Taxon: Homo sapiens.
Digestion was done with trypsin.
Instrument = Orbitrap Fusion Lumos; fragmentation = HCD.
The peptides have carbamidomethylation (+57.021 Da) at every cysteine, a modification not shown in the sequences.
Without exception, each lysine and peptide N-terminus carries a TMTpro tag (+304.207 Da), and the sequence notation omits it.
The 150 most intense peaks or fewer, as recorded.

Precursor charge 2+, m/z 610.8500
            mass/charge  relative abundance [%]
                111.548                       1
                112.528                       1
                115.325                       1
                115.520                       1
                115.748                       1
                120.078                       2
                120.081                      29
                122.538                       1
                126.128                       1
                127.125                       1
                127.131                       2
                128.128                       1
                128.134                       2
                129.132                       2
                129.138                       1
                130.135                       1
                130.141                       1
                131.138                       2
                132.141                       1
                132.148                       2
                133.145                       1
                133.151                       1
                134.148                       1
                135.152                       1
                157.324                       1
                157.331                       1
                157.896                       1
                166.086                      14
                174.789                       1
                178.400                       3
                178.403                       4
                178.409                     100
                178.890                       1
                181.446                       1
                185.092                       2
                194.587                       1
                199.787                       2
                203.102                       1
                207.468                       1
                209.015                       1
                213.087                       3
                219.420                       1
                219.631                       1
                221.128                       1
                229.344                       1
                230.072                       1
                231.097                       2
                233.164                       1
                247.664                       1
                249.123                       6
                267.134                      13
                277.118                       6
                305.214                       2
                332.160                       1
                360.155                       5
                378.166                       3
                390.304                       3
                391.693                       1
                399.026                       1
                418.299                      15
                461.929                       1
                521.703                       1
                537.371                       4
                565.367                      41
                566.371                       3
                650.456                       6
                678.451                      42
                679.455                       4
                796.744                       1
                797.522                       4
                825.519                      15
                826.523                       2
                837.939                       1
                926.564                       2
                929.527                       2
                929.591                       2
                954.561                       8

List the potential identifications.
LFIFETF - confident, 99%

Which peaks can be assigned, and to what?
120.081,immonium F
126.128,reporter ion
127.125,reporter ion
127.131,reporter ion
128.128,reporter ion
128.134,reporter ion
129.132,reporter ion
129.138,reporter ion
130.135,reporter ion
130.141,reporter ion
131.138,reporter ion
132.141,reporter ion
132.148,reporter ion
133.145,reporter ion
133.151,reporter ion
134.148,reporter ion
135.152,reporter ion
166.086,y1
203.102,internal ET-CO
213.087,internal ET-H2O
231.097,internal ET
249.123,y2-H2O
267.134,y2
277.118,internal FE
305.214,tag ion
378.166,y3-H2O
390.304,a1
418.299,b1
537.371,a2
565.367,b2
566.371,b2 13C
650.456,a3
678.451,b3
679.455,b3 13C
797.522,a4
825.519,b4
826.523,b4 13C
926.564,a5
954.561,b5